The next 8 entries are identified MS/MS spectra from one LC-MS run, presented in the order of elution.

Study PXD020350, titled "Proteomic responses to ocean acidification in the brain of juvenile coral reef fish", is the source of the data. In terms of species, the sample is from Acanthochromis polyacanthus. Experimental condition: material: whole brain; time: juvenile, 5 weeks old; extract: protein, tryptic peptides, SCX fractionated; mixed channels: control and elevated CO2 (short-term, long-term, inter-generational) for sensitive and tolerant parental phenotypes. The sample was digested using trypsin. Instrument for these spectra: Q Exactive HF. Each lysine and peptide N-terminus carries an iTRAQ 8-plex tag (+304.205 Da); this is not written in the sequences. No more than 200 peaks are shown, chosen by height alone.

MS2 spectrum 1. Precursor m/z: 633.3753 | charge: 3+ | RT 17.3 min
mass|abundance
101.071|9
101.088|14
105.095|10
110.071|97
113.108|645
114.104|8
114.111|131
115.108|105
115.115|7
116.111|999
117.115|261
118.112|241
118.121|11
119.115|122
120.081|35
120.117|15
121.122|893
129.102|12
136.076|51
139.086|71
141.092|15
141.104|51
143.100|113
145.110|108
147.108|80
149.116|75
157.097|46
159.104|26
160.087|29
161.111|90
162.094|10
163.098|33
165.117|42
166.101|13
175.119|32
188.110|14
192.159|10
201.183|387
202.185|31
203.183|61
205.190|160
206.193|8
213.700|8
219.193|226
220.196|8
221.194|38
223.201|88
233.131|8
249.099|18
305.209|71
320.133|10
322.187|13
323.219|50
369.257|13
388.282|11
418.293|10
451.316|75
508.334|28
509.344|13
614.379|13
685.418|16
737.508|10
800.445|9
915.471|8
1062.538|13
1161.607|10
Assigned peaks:
451.316: y(1) +K
614.379: y(2) +Y
685.418: y(3) +A
800.445: y(4) +D
915.471: y(5) +D
1062.538: y(6) +F
1161.607: y(7) +V
737.508: b(1) +K
369.257: b(1)^2
136.076: Imm-Y
305.209: tag ion
113.108: tag reporter
114.104: tag reporter
114.111: tag reporter
115.108: tag reporter
115.115: tag reporter
116.111: tag reporter
117.115: tag reporter
118.112: tag reporter
118.121: tag reporter
119.115: tag reporter
120.117: tag reporter
121.122: tag reporter
Putative peptide: KVFDDAYK - highly likely, 90%
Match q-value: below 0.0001
Order not fixed by the main ion series: none

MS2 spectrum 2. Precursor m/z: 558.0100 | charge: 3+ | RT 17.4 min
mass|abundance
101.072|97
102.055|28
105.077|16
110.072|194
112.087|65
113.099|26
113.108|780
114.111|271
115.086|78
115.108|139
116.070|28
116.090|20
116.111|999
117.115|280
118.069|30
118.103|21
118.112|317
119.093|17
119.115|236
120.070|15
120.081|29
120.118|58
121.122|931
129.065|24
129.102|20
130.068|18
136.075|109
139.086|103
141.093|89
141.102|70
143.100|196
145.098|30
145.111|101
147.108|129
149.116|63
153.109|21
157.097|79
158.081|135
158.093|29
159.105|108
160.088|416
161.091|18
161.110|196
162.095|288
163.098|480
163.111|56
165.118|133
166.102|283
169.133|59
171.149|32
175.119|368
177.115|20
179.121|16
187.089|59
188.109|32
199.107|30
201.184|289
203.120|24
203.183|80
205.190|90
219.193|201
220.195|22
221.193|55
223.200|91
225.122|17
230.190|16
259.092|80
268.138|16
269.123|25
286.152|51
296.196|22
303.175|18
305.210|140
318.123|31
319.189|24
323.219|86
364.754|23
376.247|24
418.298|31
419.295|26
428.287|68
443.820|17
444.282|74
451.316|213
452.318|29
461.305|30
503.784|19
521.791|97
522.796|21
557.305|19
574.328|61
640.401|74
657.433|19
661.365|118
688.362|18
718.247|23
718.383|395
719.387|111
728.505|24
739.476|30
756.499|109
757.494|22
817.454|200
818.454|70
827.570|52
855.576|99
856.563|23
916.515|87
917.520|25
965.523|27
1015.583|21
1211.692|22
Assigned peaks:
175.119: y(1) +R
303.175: y(2) +Q
574.328: y(5) +SAL
661.365: y(6) +S
718.383: y(7) +G
817.454: y(8) +V
916.515: y(9) +V
1015.583: y(10) +V
1211.692: y(12) +PV
461.305: b(1) +R
657.433: b(3) +PV
756.499: b(4) +V
855.576: b(5) +V
428.287: b(5)^2
158.093: y(1)-NH3
286.152: y(2)-NH3
640.401: b(3)-NH3
739.476: b(4)-NH3
728.505: a(4)
827.570: a(5)
296.196: internal PVV
101.072: Imm-Q
112.087: Imm-R-NH3
305.210: tag ion
113.108: tag reporter
114.111: tag reporter
115.108: tag reporter
116.111: tag reporter
117.115: tag reporter
118.103: tag reporter
118.112: tag reporter
119.115: tag reporter
120.118: tag reporter
121.122: tag reporter
719.387: y(7) M+1
818.454: y(8) M+1
917.520: y(9) M+1
Putative peptide: RPVVVVGSSALQR - almost certain, 99%
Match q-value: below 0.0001
Order not fixed by the main ion series: P2-V3, S9-L11

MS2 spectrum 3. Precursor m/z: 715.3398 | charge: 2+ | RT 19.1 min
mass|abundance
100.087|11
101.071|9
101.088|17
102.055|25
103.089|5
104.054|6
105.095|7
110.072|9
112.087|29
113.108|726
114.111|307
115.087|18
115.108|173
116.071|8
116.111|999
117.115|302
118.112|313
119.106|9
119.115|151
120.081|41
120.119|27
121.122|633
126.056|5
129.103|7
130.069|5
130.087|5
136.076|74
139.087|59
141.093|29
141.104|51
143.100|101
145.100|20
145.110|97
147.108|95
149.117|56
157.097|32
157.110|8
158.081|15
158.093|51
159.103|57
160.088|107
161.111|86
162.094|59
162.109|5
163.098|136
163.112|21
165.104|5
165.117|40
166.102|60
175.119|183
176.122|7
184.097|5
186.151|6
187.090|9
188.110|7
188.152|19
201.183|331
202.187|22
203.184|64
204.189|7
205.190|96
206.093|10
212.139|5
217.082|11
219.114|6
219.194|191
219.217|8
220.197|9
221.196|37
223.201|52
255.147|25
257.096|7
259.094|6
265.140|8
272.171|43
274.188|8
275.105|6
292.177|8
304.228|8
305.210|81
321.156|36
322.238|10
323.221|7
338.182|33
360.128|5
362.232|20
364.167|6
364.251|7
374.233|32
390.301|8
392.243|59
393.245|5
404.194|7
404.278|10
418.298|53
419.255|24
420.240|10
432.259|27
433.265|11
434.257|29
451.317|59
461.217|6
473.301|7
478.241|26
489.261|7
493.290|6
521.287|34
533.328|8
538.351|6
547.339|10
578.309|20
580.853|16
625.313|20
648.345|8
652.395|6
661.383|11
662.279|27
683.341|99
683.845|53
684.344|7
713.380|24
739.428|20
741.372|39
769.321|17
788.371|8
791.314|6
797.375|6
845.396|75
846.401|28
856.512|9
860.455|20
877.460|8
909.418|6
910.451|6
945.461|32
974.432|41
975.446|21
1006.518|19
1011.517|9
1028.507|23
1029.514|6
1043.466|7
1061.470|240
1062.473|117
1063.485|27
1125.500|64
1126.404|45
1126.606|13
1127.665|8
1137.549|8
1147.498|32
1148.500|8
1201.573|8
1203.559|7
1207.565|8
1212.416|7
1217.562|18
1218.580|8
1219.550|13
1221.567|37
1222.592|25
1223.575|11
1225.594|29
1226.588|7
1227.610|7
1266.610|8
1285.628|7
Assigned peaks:
175.119: y(1) +R
338.182: y(2) +Y
392.243: b(1) +S
521.287: b(2) +E
578.309: b(3) +G
741.372: b(4) +Y
945.461: b(6) +FG
157.110: y(1)-H2O
158.093: y(1)-NH3
321.156: y(2)-NH3
478.241: y(4)-CH4SO
625.313: y(5)-CH4SO
788.371: y(6)-CH4SO
845.396: y(7)-CH4SO
974.432: y(8)-CH4SO
364.251: a(1)
493.290: a(2)
713.380: a(4)
683.341: precursor-CH4SO^2
102.055: Imm-E
104.054: Imm-M
112.087: Imm-R-NH3
136.076: Imm-Y
305.210: tag ion
113.108: tag reporter
114.111: tag reporter
115.108: tag reporter
116.111: tag reporter
117.115: tag reporter
118.112: tag reporter
119.106: tag reporter
119.115: tag reporter
120.119: tag reporter
121.122: tag reporter
176.122: y(1) M+1
393.245: b(1) M+1
683.845: precursor-CH4SO^2 M+1
684.344: precursor-CH4SO^2 M+2
846.401: y(7)-CH4SO M+1
Putative peptide: SEGYFGM[Oxidation]YR - highly likely, 90%
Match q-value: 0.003
Order not fixed by the main ion series: F5-G6

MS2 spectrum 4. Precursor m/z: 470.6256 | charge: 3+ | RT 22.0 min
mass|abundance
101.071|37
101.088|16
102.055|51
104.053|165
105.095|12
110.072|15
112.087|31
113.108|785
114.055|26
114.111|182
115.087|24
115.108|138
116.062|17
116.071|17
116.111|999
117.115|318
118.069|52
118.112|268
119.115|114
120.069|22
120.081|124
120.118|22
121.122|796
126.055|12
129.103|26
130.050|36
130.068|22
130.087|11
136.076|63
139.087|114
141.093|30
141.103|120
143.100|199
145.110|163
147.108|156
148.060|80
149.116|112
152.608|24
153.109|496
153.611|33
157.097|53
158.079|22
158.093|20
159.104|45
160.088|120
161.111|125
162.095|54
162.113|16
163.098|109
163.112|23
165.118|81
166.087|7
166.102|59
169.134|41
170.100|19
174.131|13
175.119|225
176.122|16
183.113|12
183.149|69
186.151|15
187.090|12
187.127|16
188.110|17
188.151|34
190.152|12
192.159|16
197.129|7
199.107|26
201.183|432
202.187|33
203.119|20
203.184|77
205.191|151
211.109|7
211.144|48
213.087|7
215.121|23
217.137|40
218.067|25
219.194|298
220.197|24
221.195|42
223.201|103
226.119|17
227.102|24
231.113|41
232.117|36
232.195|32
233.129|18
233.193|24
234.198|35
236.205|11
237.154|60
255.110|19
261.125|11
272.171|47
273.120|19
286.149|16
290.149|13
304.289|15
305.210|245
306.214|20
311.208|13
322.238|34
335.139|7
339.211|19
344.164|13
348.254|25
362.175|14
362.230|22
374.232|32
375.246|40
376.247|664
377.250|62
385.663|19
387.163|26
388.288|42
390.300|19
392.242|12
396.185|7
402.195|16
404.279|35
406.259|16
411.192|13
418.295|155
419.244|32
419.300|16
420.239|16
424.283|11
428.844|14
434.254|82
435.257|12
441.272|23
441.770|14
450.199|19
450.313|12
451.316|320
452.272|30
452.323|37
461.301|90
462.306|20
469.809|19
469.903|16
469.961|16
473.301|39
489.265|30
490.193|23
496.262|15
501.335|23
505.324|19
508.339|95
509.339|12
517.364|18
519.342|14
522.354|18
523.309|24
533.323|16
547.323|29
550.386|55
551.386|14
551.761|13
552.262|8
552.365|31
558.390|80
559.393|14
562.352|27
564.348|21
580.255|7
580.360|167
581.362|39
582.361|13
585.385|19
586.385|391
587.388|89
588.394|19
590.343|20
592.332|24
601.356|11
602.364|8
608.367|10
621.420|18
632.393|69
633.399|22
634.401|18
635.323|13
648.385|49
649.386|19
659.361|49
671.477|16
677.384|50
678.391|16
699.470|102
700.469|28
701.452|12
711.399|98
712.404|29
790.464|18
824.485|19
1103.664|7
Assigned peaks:
148.060: y(1) +E
580.360: y(2) +K
711.399: y(3) +M
824.485: y(4) +I
376.247: b(1) +A
473.301: b(2) +P
586.385: b(3) +L
699.470: b(4) +I
130.050: y(1)-H2O
562.352: y(2)-H2O
348.254: a(1)
558.390: a(3)
671.477: a(4)
102.055: Imm-E
104.053: Imm-M
305.210: tag ion
113.108: tag reporter
114.111: tag reporter
115.108: tag reporter
116.111: tag reporter
117.115: tag reporter
118.112: tag reporter
119.115: tag reporter
120.118: tag reporter
121.122: tag reporter
306.214: tag ion M+1
377.250: b(1) M+1
559.393: a(3) M+1
581.362: y(2) M+1
582.361: y(2) M+2
587.388: b(3) M+1
588.394: b(3) M+2
700.469: b(4) M+1
712.404: y(3) M+1
Putative peptide: APLIMKE - almost certain, 99%
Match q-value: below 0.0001
Order not fixed by the main ion series: none

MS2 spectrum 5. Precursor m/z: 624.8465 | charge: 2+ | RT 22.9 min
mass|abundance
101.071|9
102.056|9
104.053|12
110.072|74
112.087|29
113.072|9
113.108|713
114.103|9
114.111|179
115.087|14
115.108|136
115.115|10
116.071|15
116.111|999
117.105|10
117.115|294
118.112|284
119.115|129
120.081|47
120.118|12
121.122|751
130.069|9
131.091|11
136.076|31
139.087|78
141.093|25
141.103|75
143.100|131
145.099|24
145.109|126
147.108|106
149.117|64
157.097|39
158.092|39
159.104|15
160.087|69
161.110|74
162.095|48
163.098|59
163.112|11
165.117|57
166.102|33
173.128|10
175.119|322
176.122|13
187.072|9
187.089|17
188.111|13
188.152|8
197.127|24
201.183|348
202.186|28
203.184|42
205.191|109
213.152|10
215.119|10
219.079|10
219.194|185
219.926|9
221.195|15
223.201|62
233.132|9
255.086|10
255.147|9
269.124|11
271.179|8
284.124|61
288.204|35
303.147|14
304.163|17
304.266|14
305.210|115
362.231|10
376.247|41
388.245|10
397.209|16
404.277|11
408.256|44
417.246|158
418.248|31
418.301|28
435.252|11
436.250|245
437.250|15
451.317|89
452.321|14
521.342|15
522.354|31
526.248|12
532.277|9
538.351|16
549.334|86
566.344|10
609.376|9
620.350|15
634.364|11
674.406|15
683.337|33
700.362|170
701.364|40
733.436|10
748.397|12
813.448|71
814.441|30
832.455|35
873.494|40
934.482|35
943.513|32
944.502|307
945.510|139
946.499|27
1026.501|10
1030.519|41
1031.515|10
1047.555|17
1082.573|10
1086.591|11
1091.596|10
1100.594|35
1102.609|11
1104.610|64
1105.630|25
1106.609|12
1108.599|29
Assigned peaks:
175.119: y(1) +R
304.163: y(2) +E
417.246: y(3) +L
532.277: y(4) +D
700.362: y(6) +PA
813.448: y(7) +I
436.250: b(1) +M
549.334: b(2) +I
832.455: b(5) +PAD
158.092: y(1)-NH3
683.337: y(6)-NH3
814.441: b(5)-H2O
408.256: a(1)
521.342: a(2)
284.124: internal PAD
397.209: internal IPAD
526.248: internal PADLE
102.056: Imm-E
104.053: Imm-M
112.087: Imm-R-NH3
113.108: tag reporter
114.103: tag reporter
114.111: tag reporter
115.108: tag reporter
115.115: tag reporter
116.111: tag reporter
117.105: tag reporter
117.115: tag reporter
118.112: tag reporter
119.115: tag reporter
120.118: tag reporter
121.122: tag reporter
176.122: y(1) M+1
418.248: y(3) M+1
437.250: b(1) M+1
701.364: y(6) M+1
Putative peptide: MIPADLER - almost certain, 99%
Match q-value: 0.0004
Order not fixed by the main ion series: P3-A4

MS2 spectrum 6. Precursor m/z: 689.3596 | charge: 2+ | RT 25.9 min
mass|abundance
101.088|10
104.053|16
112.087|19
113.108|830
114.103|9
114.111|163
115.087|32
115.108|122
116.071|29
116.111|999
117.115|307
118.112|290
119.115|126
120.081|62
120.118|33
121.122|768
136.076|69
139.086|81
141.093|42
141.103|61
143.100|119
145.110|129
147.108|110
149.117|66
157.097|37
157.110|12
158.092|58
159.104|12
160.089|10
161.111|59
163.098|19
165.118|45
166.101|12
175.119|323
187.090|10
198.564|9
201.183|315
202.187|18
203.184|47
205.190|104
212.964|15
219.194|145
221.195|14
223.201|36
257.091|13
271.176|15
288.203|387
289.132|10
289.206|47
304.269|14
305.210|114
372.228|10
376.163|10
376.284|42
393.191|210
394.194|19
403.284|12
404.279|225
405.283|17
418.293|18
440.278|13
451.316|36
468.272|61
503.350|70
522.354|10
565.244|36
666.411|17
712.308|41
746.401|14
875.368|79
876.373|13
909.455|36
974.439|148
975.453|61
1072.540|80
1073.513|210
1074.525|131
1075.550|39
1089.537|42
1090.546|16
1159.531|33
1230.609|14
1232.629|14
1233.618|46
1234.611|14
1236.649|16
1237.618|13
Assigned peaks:
175.119: y(1) +R
393.191: y(3) +SM
565.244: y(5) +GD
712.308: y(6) +F
875.368: y(7) +Y
974.439: y(8) +V
404.279: b(1) +V
503.350: b(2) +V
666.411: b(3) +Y
157.110: y(1)-H2O
158.092: y(1)-NH3
289.132: y(2)-NH3
376.163: y(3)-NH3
376.284: a(1)
104.053: Imm-M
112.087: Imm-R-NH3
136.076: Imm-Y
305.210: tag ion
113.108: tag reporter
114.103: tag reporter
114.111: tag reporter
115.108: tag reporter
116.111: tag reporter
117.115: tag reporter
118.112: tag reporter
119.115: tag reporter
120.118: tag reporter
121.122: tag reporter
394.194: y(3) M+1
405.283: b(1) M+1
876.373: y(7) M+1
Putative peptide: VVYFGDSMR - almost certain, 99%
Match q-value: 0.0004
Order not fixed by the main ion series: G5-D6, S7-M8

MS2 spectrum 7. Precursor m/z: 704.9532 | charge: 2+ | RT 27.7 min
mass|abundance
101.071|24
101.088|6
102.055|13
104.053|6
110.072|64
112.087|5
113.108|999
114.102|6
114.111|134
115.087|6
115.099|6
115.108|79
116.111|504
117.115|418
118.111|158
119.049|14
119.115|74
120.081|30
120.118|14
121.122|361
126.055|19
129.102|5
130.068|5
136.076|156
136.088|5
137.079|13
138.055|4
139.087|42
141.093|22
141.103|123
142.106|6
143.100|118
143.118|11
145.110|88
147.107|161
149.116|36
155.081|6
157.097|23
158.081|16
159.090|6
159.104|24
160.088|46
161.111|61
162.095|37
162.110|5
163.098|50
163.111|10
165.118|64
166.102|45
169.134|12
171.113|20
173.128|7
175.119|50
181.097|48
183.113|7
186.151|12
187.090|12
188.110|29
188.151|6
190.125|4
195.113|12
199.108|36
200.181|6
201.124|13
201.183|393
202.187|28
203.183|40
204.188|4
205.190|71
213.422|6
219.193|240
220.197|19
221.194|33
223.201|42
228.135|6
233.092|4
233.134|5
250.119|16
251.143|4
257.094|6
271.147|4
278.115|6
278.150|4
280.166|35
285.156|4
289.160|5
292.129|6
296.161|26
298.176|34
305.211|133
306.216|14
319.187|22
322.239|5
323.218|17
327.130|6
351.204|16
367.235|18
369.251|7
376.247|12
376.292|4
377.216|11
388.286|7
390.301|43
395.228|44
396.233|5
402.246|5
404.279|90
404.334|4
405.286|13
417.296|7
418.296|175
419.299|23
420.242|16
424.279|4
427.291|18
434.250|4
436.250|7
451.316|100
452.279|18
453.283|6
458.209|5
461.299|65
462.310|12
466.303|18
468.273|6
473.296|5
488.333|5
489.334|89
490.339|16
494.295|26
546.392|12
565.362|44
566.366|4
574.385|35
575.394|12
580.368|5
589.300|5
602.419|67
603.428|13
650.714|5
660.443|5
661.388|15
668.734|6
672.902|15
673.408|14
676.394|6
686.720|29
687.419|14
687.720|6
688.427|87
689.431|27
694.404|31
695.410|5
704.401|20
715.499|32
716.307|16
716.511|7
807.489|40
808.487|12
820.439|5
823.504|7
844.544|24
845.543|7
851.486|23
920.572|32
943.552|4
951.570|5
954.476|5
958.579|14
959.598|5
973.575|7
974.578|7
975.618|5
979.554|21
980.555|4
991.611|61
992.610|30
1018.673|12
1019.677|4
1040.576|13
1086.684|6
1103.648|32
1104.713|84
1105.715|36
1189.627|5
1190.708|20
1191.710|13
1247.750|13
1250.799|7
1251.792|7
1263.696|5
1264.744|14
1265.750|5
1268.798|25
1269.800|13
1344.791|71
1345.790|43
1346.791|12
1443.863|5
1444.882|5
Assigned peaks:
451.316: y(1) +K
565.362: y(2) +N
694.404: y(3) +E
807.489: y(4) +L
920.572: y(5) +L
991.611: y(6) +A
418.296: b(1) +I
489.334: b(2) +A
602.419: b(3) +L
715.499: b(4) +L
844.544: b(5) +E
958.579: b(6) +N
676.394: y(3)-H2O
452.279: y(5)-NH3^2
974.578: y(6)-NH3
390.301: a(1)
102.055: Imm-E
305.211: tag ion
113.108: tag reporter
114.102: tag reporter
114.111: tag reporter
115.108: tag reporter
116.111: tag reporter
117.115: tag reporter
118.111: tag reporter
119.115: tag reporter
120.118: tag reporter
121.122: tag reporter
306.216: tag ion M+1
419.299: b(1) M+1
490.339: b(2) M+1
566.366: y(2) M+1
603.428: b(3) M+1
695.410: y(3) M+1
808.487: y(4) M+1
845.543: b(5) M+1
992.610: y(6) M+1
Putative peptide: IALLENK - almost certain, 99%
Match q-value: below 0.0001
Order not fixed by the main ion series: none

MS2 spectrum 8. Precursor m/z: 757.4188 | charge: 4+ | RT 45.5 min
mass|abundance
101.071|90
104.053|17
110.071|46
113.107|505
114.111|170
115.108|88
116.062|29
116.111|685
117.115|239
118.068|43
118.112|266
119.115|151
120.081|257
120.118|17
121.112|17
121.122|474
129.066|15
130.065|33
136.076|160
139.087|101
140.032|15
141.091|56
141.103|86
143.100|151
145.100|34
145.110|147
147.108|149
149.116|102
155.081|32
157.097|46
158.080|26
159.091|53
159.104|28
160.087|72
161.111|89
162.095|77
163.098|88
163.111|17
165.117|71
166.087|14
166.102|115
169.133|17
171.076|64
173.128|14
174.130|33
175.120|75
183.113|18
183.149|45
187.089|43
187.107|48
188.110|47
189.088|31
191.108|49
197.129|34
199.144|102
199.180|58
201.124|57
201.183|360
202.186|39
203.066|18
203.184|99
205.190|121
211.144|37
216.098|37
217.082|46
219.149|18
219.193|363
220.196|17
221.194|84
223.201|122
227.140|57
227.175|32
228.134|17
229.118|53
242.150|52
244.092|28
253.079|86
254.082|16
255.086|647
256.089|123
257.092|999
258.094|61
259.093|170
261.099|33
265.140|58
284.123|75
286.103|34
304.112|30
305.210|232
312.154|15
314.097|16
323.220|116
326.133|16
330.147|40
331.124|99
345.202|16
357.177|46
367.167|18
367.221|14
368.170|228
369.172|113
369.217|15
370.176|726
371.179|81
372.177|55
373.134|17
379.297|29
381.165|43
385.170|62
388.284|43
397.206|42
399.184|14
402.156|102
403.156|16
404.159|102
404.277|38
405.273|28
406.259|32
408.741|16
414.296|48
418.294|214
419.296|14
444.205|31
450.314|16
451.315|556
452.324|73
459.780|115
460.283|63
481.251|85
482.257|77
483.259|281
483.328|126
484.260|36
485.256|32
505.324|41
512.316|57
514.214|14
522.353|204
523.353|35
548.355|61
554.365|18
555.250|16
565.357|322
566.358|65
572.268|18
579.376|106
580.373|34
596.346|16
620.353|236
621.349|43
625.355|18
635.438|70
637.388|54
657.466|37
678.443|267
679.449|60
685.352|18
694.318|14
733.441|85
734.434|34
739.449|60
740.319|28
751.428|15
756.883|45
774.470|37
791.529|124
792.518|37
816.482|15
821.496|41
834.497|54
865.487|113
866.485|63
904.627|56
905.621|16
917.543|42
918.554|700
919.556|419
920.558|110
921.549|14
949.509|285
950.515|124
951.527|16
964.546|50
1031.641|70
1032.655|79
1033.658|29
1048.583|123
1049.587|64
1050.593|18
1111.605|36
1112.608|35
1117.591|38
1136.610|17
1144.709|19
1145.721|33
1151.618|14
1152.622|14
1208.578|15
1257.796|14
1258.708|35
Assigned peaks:
451.315: y(1) +K
565.357: y(2) +N
678.443: y(3) +I
791.529: y(4) +L
904.627: y(5) +L
1032.655: y(6) +Q
418.294: b(1) +L
505.324: b(2) +S
620.353: b(3) +D
733.441: b(4) +L
834.497: b(5) +T
949.509: b(6) +D
1048.583: b(7) +V
816.482: b(5)-H2O
1117.591: b(8)-H2O
101.071: Imm-Q
305.210: tag ion
113.107: tag reporter
114.111: tag reporter
115.108: tag reporter
116.111: tag reporter
117.115: tag reporter
118.112: tag reporter
119.115: tag reporter
120.118: tag reporter
121.112: tag reporter
121.122: tag reporter
419.296: b(1) M+1
566.358: y(2) M+1
679.449: y(3) M+1
950.515: b(6) M+1
1033.658: y(6) M+1
1049.587: b(7) M+1
1050.593: b(7) M+2
Putative peptide: LSDLTDVSTDSLSQDLQLLINK - almost certain, 99%
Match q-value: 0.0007
Order not fixed by the main ion series: S8-L16